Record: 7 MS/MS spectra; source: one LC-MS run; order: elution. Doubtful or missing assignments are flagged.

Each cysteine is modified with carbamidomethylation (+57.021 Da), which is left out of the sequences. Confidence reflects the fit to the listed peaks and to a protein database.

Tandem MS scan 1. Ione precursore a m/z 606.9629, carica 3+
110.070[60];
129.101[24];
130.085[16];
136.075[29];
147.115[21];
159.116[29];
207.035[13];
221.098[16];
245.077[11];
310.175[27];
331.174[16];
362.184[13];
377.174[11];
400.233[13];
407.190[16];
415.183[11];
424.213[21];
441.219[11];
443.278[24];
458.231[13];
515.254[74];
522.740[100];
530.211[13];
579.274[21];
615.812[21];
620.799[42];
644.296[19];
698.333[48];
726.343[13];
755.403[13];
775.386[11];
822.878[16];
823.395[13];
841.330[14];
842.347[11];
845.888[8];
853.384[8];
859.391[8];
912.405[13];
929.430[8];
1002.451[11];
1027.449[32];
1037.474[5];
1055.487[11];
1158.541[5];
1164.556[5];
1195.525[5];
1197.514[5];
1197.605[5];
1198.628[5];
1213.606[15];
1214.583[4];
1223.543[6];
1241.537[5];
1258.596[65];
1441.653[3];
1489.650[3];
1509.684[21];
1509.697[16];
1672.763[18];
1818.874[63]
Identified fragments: 147.12 = y1; 310.18 = y2; 424.21 = y3; 400.23 = b4; 515.25 = b5; 644.30 = b6; 929.43 = b8; 522.74 = b9++; 579.27 = b10++; 1258.60 = b11; 698.33 = b12++; 1509.70 = b13; 1672.76 = b14; 129.10 = y1-H2O; 130.09 = y1-NH3; 407.19 = y3-NH3; 1002.45 = y8-NH3; 1158.54 = y9-NH3; 912.41 = b8-NH3; 1027.45 = b9-NH3; 620.80 = b11-H2O++; 1818.87 = precursor; 245.08 = int(DE); 110.07 = imm H; 136.08 = imm Y
Putative peptide: SVGRDEREDITHNYK, probability 99%
Chemical formula: C75H119N25O28
Protein match: Protein-glutamine gamma-glutamyltransferase 2 (TGM2, A0A5F9DES5)
Residues: 582-596
Order not shown by the fragments: S1-R4, R7-E8

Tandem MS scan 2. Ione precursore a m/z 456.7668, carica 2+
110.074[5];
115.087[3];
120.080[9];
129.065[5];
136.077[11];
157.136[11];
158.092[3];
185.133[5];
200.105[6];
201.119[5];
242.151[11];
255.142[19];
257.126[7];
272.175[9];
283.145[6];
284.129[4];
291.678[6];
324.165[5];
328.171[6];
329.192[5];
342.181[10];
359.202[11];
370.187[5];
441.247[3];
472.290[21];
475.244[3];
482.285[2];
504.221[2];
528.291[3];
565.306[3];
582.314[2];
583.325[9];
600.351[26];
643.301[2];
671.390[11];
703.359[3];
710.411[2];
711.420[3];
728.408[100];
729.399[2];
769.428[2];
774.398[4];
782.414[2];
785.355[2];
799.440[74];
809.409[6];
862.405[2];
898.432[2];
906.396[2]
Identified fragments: 272.18 = y2; 359.20 = y3; 472.29 = y4; 600.35 = y5; 671.39 = y6; 728.41 = y7; 799.44 = y8; 242.15 = b3; 441.25 = b5; 158.09 = y1-NH3; 255.14 = y2-NH3; 342.18 = y3-NH3; 583.33 = y5-NH3; 782.41 = y8-NH3; 157.14 = a2; 129.07 = int(AG); 200.11 = int(AQ); 257.13 = int(GAQ)
Putative peptide: IAGAQLSPR, probability 99%
Chemical formula: C39H69N13O12
Protein match: Integrin subunit alpha M (ITGAM, A0A5F9C476)
Residues: 675-683
Order not shown by the fragments: P8-R9

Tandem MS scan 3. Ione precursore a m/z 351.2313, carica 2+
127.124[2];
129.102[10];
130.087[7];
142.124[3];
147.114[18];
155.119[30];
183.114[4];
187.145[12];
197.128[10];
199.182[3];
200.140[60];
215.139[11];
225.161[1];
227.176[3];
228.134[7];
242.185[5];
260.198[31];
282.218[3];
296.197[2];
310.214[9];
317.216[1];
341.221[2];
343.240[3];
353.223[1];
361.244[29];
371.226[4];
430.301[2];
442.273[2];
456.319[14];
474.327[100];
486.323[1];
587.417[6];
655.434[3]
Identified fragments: 147.11 = y1; 260.20 = y2; 361.24 = y3; 474.33 = y4; 587.42 = y5; 228.13 = b3; 341.22 = b4; 442.27 = b5; 129.10 = y1-H2O; 130.09 = y1-NH3; 343.24 = y3-H2O; 456.32 = y4-H2O; 200.14 = a3; 187.15 = int(IT-CO); 197.13 = int(IT-H2O); 199.18 = int(LI-CO); 215.14 = int(IT); 227.18 = int(LI)
Putative peptide: GGLITIK, probability 45% / GLGITIK, probability 30%
Two adjacent residues could be the other way round.

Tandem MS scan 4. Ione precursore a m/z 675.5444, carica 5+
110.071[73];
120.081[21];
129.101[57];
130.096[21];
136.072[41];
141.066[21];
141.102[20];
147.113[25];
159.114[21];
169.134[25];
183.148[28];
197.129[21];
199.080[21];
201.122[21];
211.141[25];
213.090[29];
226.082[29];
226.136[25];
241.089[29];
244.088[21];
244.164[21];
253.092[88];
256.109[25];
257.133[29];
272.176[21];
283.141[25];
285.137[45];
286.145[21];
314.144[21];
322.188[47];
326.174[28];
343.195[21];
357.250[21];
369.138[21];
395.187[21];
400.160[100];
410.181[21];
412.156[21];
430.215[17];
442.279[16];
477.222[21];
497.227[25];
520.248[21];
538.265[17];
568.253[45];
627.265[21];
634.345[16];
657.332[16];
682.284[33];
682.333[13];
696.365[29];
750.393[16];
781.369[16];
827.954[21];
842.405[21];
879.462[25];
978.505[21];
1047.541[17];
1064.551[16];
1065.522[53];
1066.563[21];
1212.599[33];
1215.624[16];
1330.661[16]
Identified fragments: 147.11 = y1; 357.25 = y3; 272.18 = y7+++; 1330.66 = y12; 827.95 = y15++; 253.09 = b2; 400.16 = b3; 568.25 = b5; 682.28 = b6; 781.37 = b7; 129.10 = y1-H2O; 657.33 = y12-NH3++; 283.14 = int(PAN); 343.20 = int(VKD); 110.07 = imm H; 120.08 = imm F
Putative peptide: DHFPANVQDPVEEQIPVKDQEGSKDLTPLK, probability 90%
Chemical formula: C148H233N39O51
Protein match: Uncharacterized protein (U3KPB9)
Residues: 216-245
Order not shown by the fragments: D1-H2, P4-A5, Q8-I15, P16-K18, D19-S23, K24-T27, P28-L29

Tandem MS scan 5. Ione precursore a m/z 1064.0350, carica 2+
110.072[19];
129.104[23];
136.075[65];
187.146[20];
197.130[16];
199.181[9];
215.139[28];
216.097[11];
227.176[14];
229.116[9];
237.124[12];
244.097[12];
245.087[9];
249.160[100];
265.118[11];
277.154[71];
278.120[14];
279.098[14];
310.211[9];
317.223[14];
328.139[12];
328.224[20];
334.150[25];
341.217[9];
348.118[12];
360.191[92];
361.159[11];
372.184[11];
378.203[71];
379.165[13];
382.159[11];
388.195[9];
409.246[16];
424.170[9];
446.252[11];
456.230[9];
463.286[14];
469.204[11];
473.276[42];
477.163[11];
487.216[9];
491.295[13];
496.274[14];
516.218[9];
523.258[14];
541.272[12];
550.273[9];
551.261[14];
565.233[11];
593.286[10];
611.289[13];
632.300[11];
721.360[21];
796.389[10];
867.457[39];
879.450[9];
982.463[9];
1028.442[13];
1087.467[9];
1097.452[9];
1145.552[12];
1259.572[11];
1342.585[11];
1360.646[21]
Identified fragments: 409.25 = y3; 496.27 = y4; 867.46 = y8; 1145.55 = y10; 1259.57 = y11; 1360.65 = y12; 277.15 = b2; 378.20 = b3; 491.30 = b4; 129.10 = y1-H2O; 593.29 = y5-H2O; 360.19 = b3-H2O; 473.28 = b4-H2O; 982.46 = b17-NH3++; 249.16 = a2; 197.13 = int(IT-H2O); 199.18 = int(LI-CO); 215.14 = int(IT); 216.10 = int(TN); 227.18 = int(LI); 237.12 = int(YT-CO); 265.12 = int(YT); 279.10 = int(YD); 310.21 = int(ITL-H2O); 328.22 = int(ITL); 379.17 = int(YTN); 136.08 = imm Y
Putative peptide: YITLIYTNYDAGKDSYVK, probability 99%
Chemical formula: C99H147N21O31
Protein match: glutathione transferase (GSTP1, G1U9R0)
Residues: 330-347
Order not shown by the fragments: Y1-I2, I5-Y6, Y9-D10, A11-D14, Y16-K18

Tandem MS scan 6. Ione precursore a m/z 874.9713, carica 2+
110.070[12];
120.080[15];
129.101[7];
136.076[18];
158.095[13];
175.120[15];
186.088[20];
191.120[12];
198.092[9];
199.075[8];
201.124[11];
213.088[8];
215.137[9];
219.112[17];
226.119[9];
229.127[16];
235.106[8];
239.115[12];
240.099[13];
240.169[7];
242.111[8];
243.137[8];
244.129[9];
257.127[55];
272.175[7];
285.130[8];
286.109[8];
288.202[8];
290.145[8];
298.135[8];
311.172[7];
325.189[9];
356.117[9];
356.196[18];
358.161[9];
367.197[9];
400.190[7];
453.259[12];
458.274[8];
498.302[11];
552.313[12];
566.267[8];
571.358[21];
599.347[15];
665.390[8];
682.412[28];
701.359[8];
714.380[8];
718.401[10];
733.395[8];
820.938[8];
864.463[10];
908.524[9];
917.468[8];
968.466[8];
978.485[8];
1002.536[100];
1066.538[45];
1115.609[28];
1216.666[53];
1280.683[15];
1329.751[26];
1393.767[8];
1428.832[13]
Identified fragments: 175.12 = y1; 1066.54 = y9; 1280.68 = y11; 1393.77 = y12; 186.09 = b2; 257.13 = b3; 356.20 = b4; 718.40 = y6-NH3; 1428.83 = y13-CH4SO; 239.12 = b3-H2O; 240.10 = b3-NH3; 552.31 = b6-H2O; 665.39 = b7-H2O; 158.10 = a2; 229.13 = a3; 136.08 = imm Y
Putative peptide: NAAVITLPSM[+15.9949]YQGLVR, probability 90%
Chemical formula: C77H129N21O23S
Protein match: Zonadhesin (ZAN, P57999)
Residues: 1908-1923
Order not shown by the fragments: N1-A2, T6-L7, P8-V15

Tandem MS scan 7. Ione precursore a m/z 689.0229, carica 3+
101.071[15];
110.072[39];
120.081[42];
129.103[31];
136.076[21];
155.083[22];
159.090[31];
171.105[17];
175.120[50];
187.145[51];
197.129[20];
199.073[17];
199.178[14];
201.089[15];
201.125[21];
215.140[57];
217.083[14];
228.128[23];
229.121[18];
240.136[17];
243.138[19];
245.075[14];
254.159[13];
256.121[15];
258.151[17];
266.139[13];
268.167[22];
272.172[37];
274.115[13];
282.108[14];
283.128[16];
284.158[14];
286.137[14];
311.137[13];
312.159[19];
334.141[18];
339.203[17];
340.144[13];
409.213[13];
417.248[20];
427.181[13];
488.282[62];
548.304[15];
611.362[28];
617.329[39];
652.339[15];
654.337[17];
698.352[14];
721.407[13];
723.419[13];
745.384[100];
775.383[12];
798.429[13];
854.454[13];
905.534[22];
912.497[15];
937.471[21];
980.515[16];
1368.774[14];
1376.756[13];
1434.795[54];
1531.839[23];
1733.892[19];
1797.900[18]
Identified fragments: 175.12 = y1; 272.17 = y2; 1434.80 = y13; 854.45 = y15++; 245.08 = b2; 254.16 = y2-H2O; 548.30 = y4-NH3; 980.52 = y8-NH3; 340.14 = b3-H2O; 427.18 = b4-H2O; 937.47 = b17-NH3++; 217.08 = a2; 268.17 = int(PGL); 286.14 = int(GDL); 339.20 = int(PGLA); 110.07 = imm H; 120.08 = imm F; 159.09 = imm W
Putative peptide: EDLSWPGLAVGDLFHRPR, probability 90%
Chemical formula: C94H141N27O26
Protein match: Renin receptor (ATP6AP2, G1T923)
Residues: 57-74
Order not shown by the fragments: E1-D2, S4-W5, P6-R16

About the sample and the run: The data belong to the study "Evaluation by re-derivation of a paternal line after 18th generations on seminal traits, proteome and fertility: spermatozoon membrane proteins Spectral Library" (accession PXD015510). Source organism: Oryctolagus cuniculus cuniculus. Experimental condition: strain: paternal line R; material: spermatozoa. enzyme=trypsin. Instrument of acquisition: TripleTOF 5600.